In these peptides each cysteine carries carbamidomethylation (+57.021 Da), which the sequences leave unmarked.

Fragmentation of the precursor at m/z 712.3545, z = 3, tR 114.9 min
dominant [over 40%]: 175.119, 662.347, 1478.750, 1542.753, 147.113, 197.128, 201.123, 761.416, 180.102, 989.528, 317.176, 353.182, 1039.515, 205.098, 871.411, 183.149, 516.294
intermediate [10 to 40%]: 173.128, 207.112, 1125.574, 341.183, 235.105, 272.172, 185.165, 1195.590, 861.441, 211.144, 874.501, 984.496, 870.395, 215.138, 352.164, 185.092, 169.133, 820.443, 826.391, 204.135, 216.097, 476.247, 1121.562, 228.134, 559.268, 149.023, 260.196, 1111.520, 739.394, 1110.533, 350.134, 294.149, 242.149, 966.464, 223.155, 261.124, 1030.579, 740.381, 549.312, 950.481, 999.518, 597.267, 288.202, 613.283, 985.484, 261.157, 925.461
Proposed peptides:
#1 AAFGFVPSVGVHYMIHQM[Oxidation]K, 0.90
Formula: C99H147N25O24S2
Neutral mass: 2134.042 Da
Order not shown by the fragments: A1-V6, P7-H12, Y13-I15, H16-Q17
Assigned peaks: {"y1": 147.113, "y2": 294.149, "y4": 559.268, "y7": 966.464, "y13": 1542.753, "y6-64": 739.394, "y8-64": 1039.515}

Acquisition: Organism of origin: Schistosoma mansoni. Conditions of this sample: material: male head; time: adult, 45 days after mouse infection; sex: male. enzyme=trypsin.